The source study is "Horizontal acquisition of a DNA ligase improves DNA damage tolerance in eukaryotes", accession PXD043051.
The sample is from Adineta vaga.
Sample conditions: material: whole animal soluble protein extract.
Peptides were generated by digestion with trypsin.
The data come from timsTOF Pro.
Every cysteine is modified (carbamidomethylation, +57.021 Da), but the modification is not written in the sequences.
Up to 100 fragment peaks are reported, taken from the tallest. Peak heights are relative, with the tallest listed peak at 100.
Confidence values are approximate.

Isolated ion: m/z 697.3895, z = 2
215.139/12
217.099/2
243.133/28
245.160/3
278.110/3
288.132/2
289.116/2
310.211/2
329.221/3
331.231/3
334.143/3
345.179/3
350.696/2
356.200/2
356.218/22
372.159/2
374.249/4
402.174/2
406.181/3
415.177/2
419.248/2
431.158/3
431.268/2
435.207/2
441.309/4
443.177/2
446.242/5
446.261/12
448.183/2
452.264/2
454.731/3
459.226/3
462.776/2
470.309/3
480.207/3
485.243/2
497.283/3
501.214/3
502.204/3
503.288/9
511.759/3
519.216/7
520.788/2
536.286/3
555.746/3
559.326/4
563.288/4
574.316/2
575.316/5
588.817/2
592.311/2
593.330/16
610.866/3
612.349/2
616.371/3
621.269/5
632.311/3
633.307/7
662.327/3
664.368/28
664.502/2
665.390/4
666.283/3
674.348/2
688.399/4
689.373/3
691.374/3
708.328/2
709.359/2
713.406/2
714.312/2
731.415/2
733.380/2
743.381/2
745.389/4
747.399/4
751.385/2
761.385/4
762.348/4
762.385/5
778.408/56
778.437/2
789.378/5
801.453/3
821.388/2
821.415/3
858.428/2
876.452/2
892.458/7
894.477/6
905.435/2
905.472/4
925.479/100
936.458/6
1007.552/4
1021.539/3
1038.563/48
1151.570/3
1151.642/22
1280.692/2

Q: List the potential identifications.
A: LEIIFNAFDALK
Reliability: 0.99

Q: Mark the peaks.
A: y3 331.231, y4 446.261, y5 593.330, y6 664.368, y7 778.408, y8 925.479, y9 1038.563, y10 1151.642, y11 1280.692, b2 243.133, b3 356.218, b5 616.371, b7 801.453, y5-H2O 575.316, y7-NH3 761.385, y8-NH3^2+ 454.731, y9-NH3 1021.539, a2 215.139, internal-IFNA 446.242, internal-NAFD 448.183, internal-EIIF 503.288

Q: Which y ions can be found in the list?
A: y3, y4, y5, y6, y7, y8, y9, y10 and y11.

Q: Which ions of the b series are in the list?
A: b2, b3, b5 and b7.

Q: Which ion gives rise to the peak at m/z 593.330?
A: You are looking at y5 at m/z 593.330, which corresponds to the last 5 residues (FDALK), charge 1+.

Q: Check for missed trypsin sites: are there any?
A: Zero missed sites.